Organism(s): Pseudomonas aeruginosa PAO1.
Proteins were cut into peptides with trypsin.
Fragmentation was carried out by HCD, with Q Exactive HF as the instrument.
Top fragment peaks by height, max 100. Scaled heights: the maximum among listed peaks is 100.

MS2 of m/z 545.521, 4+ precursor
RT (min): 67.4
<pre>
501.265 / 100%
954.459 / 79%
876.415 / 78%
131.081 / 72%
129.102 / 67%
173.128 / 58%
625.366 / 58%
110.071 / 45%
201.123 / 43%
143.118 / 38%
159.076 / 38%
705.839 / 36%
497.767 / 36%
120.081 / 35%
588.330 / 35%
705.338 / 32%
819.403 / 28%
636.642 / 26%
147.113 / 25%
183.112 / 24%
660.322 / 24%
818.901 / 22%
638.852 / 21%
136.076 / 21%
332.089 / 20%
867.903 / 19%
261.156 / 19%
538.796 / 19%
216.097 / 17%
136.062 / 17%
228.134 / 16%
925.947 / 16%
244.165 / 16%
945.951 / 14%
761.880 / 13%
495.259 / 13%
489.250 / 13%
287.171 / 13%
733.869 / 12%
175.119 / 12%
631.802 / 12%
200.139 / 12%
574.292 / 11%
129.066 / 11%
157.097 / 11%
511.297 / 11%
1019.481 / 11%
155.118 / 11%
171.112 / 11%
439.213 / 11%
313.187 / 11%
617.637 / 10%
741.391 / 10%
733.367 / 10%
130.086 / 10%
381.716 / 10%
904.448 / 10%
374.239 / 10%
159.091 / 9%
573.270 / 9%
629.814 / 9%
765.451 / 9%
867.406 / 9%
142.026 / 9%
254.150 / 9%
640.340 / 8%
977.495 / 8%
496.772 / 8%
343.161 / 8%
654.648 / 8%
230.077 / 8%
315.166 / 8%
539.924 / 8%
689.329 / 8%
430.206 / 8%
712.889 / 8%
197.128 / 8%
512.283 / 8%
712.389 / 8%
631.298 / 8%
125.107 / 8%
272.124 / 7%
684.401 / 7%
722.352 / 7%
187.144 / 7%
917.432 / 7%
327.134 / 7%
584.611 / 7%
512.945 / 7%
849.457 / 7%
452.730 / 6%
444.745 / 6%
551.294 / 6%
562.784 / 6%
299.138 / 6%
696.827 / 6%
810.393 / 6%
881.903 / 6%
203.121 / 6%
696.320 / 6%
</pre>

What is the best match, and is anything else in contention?
LSAGVDNLFDKDYTEHLNK, probability 99%

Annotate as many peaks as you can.
110.071: imm(H), 120.081: imm(F), 129.066: AG internal, 129.102: y1-H2O, 130.086: y1-NH3, 131.081: y2++, 136.076: imm(Y), 147.113: y1, 157.097: GV internal, 159.076: SA internal, 173.128: a2, 183.112: b2-H2O, 200.139: NL-CO internal, 201.123: b2, 216.097: SAG internal, 228.134: NL internal, 230.077: DN internal, 244.165: a3, 254.150: b3-H2O, 261.156: y2, 272.124: GVD internal, 315.166: SAGV internal, 343.161: DNL internal, 374.239: y3, 452.730: y7++, 511.297: y4, 574.292: y9++, 584.611: y14+++, 617.637: y15+++, 631.802: y10++, 636.642: y16+++, 640.340: y5, 660.322: y17+++, 689.329: y18+++, 696.827: y11-NH3++, 705.338: y11++, 705.839: y11++ isotope, 741.391: y6, 761.880: y12++, 810.393: y13-NH3++, 818.901: y13++, 819.403: y13++ isotope, 867.406: y14-H2O++, 867.903: y14-NH3++, 876.415: y14++, 904.448: y7, 917.432: y15-NH3++, 925.947: y15++, 945.951: y16-NH3++, 954.459: y16++, 1019.481: y8

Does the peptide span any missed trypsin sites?
Count: 1. Location: after K11.